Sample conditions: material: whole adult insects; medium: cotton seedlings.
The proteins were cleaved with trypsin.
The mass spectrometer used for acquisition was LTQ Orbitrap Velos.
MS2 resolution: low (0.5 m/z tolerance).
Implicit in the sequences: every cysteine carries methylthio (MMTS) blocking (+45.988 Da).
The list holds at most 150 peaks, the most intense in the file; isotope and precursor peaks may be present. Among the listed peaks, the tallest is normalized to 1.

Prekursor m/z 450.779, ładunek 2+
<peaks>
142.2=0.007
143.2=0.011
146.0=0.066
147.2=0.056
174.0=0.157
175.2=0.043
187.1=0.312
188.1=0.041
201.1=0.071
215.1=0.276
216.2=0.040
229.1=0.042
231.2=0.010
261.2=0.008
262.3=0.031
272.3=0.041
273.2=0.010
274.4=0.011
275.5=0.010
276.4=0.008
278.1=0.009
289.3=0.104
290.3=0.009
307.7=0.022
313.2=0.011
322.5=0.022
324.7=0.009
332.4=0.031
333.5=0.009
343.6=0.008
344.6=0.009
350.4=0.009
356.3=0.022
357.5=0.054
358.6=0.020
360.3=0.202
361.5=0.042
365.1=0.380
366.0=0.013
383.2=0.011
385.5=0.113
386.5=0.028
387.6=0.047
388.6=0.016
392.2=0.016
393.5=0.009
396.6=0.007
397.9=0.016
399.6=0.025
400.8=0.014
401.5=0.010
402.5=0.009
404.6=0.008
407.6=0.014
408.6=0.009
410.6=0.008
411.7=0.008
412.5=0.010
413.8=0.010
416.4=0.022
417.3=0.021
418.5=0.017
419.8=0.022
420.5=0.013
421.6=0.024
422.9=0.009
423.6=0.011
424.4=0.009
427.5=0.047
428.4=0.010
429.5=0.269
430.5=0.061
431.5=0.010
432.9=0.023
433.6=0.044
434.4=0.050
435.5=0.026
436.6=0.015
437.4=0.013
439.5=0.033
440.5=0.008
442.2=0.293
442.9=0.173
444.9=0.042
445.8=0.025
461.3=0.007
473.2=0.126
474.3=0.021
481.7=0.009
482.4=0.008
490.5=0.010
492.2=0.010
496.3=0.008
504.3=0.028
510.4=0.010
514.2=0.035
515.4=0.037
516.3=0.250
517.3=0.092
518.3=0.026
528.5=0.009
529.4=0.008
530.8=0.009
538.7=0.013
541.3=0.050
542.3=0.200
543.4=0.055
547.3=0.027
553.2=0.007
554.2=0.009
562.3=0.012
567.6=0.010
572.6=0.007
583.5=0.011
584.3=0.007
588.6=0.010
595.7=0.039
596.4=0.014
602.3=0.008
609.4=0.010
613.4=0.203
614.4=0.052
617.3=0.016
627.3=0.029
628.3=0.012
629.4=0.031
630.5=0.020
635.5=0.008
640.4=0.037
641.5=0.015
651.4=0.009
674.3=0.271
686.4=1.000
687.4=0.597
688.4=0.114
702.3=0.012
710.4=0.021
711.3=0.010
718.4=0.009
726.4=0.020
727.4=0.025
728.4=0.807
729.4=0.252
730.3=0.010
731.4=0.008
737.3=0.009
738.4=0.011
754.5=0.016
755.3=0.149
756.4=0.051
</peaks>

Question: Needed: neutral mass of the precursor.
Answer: Taking the proton mass 1.00728 off the m/z and then multiplying by 2 gives 899.543 Da.

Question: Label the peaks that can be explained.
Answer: 516.3: y4+, 629.4: y5+, 686.4: y6+, 215.1: b2+, 514.2: b5+, 627.3: b6+, 187.1: a2+, 517.3: y4+ iso1, 628.3: b6+ iso1

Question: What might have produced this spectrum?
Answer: TLGIEIVR 99%

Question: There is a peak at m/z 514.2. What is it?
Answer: That's b5+ at m/z 514.2, in other words the first 5 residues (TLGIE), charge 1+.